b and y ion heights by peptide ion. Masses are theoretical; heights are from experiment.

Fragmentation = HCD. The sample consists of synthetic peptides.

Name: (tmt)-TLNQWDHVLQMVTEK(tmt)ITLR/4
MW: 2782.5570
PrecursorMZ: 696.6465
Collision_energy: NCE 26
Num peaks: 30
175.1190 10 y1
331.2179 1 b1
430.3000 4 y5++
444.3019 4 b2
545.3451 4 y7++
558.3448 5 b3
562.7880 61 b7++
594.8793 9 y8++
599.6921 21 y13+++
612.3221 39 b8++
638.0344 4 y14+++
660.3995 17 y9++
668.8642 15 b9++
686.4034 18 b4
700.0609 4 y15+++
724.4288 31 y10++
732.8935 11 b10++
761.4171 5 b15+++
780.9709 100 y11++
798.4137 5 b11++
799.1118 2 b16+++
818.4561 3 y18+++
830.5051 39 y12++
847.9479 3 b12++
870.4890 2 b18+++
872.4828 4 b5
899.0345 17 y13++
956.5480 17 y14++
987.5097 30 b6
1049.5876 3 y15++

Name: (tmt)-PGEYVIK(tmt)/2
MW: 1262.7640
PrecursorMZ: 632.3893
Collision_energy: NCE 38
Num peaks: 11
376.2757 100 y1
384.2444 17 b2
489.3598 68 y2
513.2870 65 b3
588.4282 40 y3
676.3503 62 b4
751.4915 34 y4
775.4188 60 b5
880.5341 6 y5
888.5028 34 b6
937.5556 15 y6

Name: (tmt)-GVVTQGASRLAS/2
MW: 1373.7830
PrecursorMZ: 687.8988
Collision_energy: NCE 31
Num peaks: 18
177.0870 4 y2
287.1917 18 b1
290.1711 3 y3
386.2601 40 b2
485.3285 38 b3
533.3042 6 y5
543.3169 56 b9++
586.3762 26 b4
599.8589 34 b10++
635.3774 100 b11++
661.3628 15 y7
714.4348 23 b5
771.4562 11 b6
789.4213 10 y8
842.4933 13 b7
890.4690 28 y9
929.5254 7 b8
989.5374 23 y10

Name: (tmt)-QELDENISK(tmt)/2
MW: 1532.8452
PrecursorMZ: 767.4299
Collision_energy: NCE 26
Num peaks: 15
358.2288 32 b1
376.2757 19 y1
463.3078 38 y2
487.2714 31 b2
576.3918 7 y3
600.3555 22 b3
690.4348 28 y4
715.3824 100 b4
819.4774 80 y5
844.4250 28 b5
934.5043 18 y6
958.4679 14 b6
1071.5520 26 b7
1158.5840 19 b8
1176.6310 33 y8

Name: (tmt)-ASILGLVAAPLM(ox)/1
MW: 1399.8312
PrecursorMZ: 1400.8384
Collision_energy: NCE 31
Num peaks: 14
166.0532 4 y1
279.1373 3 y2
301.2073 7 b1
376.1901 27 y3
388.2393 13 b2
447.2272 10 y4
501.3234 30 b3
614.4075 39 b4
671.4290 51 b5
784.5130 92 b6
883.5814 90 b7
954.6185 100 b8
1025.6556 83 b9
1235.7925 3 b11

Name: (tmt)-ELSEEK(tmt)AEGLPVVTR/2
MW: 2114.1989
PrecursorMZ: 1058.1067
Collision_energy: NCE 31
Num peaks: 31
175.1190 62 y1
276.1666 16 y2
359.2128 44 b1
375.2350 15 y3
472.2969 31 b2
559.3289 18 b3
571.3562 72 y5
649.9033 51 y10++
684.4403 12 y6
688.3715 34 b4
714.4246 46 y11++
716.3902 9 b9++
741.4617 100 y7
772.9323 40 b10++
817.4141 30 b5
822.4619 21 y13++
870.5043 29 y8
870.9929 24 b12++
879.0040 96 y14++
920.5270 38 b13++
941.5414 52 y9
971.0509 37 b14++
1174.6720 37 b6
1245.7091 27 b7
1298.7993 29 y10
1374.7517 71 b8
1427.8419 32 y11
1431.7732 16 b9
1544.8572 49 b10
1556.8845 13 y12
1643.9166 25 y13

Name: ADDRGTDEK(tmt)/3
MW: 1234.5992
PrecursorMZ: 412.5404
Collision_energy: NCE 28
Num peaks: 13
187.0713 12 b2
376.2757 94 y1
458.1994 2 b4
467.7614 20 y6++
505.3183 42 y2
515.2208 2 b5
525.2749 71 y7++
582.7883 100 y8++
616.2686 8 b6
620.3453 16 y3
721.3929 2 y4
731.2955 24 b7
778.4144 8 y5

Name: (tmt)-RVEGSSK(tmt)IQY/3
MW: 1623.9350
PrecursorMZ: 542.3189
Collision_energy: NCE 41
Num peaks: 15
182.0812 41 y1
193.6393 24 b1++
243.1735 6 b2++
307.6948 22 b3++
310.1397 7 y2
336.2055 9 b4++
386.2713 20 b1
423.2375 15 b6++
601.8665 100 b7++
614.3823 22 b3
658.4086 28 b8++
758.4358 11 b5
845.4678 53 b6
867.5137 8 y5
1011.5672 13 y7

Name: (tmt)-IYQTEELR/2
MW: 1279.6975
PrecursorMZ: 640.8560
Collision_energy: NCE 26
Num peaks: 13
175.1190 23 y1
288.2030 96 y2
343.2543 29 b1
417.2456 19 y3
506.3176 7 b2
634.3762 7 b3
647.3359 6 y5
735.4238 5 b4
775.3945 3 y6
864.4664 27 b5
938.4578 30 y7
993.5090 100 b6
1106.5931 20 b7

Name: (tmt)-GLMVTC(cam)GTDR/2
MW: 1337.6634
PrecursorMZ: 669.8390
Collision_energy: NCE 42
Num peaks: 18
175.1190 100 y1
287.1917 35 b1
290.1459 6 y2
391.1936 3 y3
400.2757 52 b2
448.2150 10 y4
531.3162 82 b3
608.2457 7 y5
630.3846 40 b4
709.2933 10 y6
731.4323 16 b5
808.3618 9 y7
891.4630 4 b6
939.4023 12 y8
948.4844 6 b7
1049.5321 2 b8
1052.4863 3 y9
1164.5591 10 b9